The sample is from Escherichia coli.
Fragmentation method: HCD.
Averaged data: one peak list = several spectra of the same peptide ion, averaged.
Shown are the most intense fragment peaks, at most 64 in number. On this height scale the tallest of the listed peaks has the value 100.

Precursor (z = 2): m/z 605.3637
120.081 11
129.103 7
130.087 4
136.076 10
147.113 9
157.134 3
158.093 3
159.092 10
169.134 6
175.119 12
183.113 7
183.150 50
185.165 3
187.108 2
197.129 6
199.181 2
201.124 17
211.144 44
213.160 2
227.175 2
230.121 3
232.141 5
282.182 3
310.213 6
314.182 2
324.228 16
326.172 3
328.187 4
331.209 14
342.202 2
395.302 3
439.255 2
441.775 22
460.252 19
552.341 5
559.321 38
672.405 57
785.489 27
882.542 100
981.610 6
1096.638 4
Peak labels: 158.093 -> y1-NH3; 169.134 -> int(VP-CO); 175.119 -> y1; 183.150 -> int(PL-CO); 185.165 -> int(LV-CO); 197.129 -> int(VP); 199.181 -> int(LL-CO); 201.124 -> a2; 211.144 -> int(PL); 213.160 -> int(LV); 227.175 -> int(LL); 232.141 -> y2; 310.213 -> int(VPL); 314.182 -> y3-NH3; 324.228 -> int(PLL); 328.187 -> b3; 331.209 -> y3; 342.202 -> int(LVE); 441.775 -> y8^2; 460.252 -> y4; 552.341 -> int(PLLVE); 559.321 -> y5; 672.405 -> y6; 785.489 -> y7; 882.542 -> y8; 981.610 -> y9; 1096.638 -> y10
ID: LDVPLLVEVGR
ID confidence: 0.99
Close rivals: none close
PTMs: none | Calculated monoisotopic mass: 1208.7129 Da | Intensity explained: 86% | Order not shown by the fragments: none